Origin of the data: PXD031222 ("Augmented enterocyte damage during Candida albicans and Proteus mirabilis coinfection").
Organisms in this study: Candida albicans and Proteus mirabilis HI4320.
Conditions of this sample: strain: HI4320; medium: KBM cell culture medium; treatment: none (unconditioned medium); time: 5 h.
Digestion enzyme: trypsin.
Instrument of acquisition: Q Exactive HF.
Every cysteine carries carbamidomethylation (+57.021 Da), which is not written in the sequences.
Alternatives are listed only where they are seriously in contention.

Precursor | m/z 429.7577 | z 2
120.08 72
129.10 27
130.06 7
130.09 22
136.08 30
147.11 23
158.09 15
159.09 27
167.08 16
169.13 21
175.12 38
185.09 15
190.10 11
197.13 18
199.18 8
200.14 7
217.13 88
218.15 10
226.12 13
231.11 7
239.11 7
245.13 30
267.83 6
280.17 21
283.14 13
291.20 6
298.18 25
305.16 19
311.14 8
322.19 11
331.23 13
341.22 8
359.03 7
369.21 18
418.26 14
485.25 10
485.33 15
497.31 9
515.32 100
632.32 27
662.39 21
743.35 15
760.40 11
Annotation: 147.11 -> y1; 218.15 -> y2; 331.23 -> y3; 418.26 -> y4; 515.32 -> y5; 662.39 -> y6; 197.13 -> b2; 129.10 -> y1-H2O; 130.09 -> y1-NH3; 200.14 -> y2-H2O; 497.31 -> y5-H2O; 169.13 -> a2; 280.17 -> int(PSL-H2O); 298.18 -> int(PSL); 369.21 -> int(PSLA); 120.08 -> imm(F)
Best candidate: VPFPSLAK 99%
PTMs: none
Error: -0.3 ppm
Backbone bonds with an ion: 6 of 7
Species: Proteus mirabilis
Stretches of unproven order: V1-P2